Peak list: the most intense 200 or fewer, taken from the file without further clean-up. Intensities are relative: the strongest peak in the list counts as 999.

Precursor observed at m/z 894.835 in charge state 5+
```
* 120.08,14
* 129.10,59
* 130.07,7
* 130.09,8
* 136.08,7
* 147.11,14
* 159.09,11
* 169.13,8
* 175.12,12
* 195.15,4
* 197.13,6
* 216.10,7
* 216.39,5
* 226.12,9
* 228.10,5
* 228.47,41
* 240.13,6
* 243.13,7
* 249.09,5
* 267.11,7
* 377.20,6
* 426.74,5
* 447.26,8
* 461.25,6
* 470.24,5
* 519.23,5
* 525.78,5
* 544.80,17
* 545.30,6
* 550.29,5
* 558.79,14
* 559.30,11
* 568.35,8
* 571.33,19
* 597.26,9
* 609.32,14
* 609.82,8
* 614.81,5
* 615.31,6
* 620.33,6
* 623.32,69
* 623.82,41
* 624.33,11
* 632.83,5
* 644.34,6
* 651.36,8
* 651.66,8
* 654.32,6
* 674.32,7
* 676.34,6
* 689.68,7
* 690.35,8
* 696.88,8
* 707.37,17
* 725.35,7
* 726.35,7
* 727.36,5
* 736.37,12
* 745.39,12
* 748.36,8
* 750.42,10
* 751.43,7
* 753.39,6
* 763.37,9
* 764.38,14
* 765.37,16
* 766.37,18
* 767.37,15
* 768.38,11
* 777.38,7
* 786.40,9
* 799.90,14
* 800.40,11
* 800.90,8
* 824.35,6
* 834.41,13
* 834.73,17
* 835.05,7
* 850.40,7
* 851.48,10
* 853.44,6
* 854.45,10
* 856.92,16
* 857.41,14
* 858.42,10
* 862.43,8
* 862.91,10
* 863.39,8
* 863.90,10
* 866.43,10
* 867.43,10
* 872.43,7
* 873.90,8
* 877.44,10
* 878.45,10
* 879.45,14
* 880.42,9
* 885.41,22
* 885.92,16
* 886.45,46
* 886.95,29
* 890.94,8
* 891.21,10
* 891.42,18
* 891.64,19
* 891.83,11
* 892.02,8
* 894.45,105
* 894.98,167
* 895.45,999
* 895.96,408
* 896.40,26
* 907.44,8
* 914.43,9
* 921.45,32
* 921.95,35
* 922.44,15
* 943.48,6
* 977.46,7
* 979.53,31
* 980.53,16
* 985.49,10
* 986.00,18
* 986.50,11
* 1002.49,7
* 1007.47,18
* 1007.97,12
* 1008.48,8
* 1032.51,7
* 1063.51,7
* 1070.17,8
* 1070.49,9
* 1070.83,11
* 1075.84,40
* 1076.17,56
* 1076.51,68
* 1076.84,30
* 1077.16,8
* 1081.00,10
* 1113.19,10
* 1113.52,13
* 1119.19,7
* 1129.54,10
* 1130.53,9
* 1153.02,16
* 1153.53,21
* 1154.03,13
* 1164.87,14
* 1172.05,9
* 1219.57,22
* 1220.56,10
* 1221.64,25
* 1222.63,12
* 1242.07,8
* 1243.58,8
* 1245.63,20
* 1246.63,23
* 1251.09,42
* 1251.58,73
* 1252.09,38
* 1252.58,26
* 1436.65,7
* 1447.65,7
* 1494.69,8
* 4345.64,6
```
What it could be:
1. RPPNSVVTQHEPAGQNEKPVGSFWTTMAEEDEQRLFTEK | 0.98
Elemental formula: C194H297N55O65S
Monoisotopic mass: 4469.1346 Da
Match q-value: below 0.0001
Neutral mass: 4469.139 Da
Residues the ladder does not order: R1-V6, P12-A13, G14-Q15, G21-S22, T26-M27, A28-D31, Q33-F36, T37-E38
What each peak is: 147.11: y1; 377.20: y3; 461.25: y7 2+; 525.78: y8 2+; 1494.69: y12; 863.90: y14 2+; 914.43: y15 2+; 1007.47: y16 2+; 1081.00: y17 2+; 1153.02: y19 2+; 1251.09: y21 2+; 834.41: y21 3+; 1436.65: y24 2+; 1075.84: y28 3+; 651.36: b6; 750.42: b7; 851.48: b8; 979.53: b9; 558.79: b10 2+; 1245.63: b11; 623.32: b11 2+; 707.37: b13 2+; 799.90: b15 2+; 856.92: b16 2+; 921.45: b17 2+; 985.49: b18 2+; 689.68: b19 3+; 129.10: y1-H2O; 130.09: y1-NH3; 130.07: y2-NH3 2+; 620.33: y5-NH3; 1242.07: y21-H2O 2+; 550.29: b10-NH3 2+; 614.81: b11-NH3 2+; 727.36: b14-NH3 2+; 891.21: precursor-H2O 5+; 891.42: precursor-NH3 5+; 226.12: PAG internal; 597.26: PAGQNE internal; 674.32: PVGSFW internal; 120.08: imm F; 159.09: imm W; 623.82: b11 2+ isotope; 624.33: b11 2+ 2nd isotope; 800.40: b15 2+ isotope; 800.90: b15 2+ 2nd isotope; 921.95: b17 2+ isotope; 922.44: b17 2+ 2nd isotope; 980.53: b9 isotope; 986.00: b18 2+ isotope; 986.50: b18 2+ 2nd isotope; 1007.97: y16 2+ isotope; 1076.17: y28 3+ isotope; 1076.51: y28 3+ 2nd isotope; 1076.84: y28 3+ 3rd isotope; 1153.53: y19 2+ isotope; 1154.03: y19 2+ 2nd isotope; 1246.63: b11 isotope; 1251.58: y21 2+ isotope; 1252.09: y21 2+ 2nd isotope; 1252.58: y21 2+ 3rd isotope

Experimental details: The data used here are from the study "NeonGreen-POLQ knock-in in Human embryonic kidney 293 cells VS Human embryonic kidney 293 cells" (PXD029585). Organism of origin: Homo sapiens. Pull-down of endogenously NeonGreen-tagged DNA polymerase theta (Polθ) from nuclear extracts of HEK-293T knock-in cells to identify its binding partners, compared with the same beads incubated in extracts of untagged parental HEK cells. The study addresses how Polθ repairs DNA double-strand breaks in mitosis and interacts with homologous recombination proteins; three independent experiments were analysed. Sample details: strain: HEK-293T; material: nuclear extract; extract: mNeonGreen-Trap immunoprecipitation. Cleaved with trypsin. The instrument in this experiment was Orbitrap Exploris 480; ions were fragmented by HCD.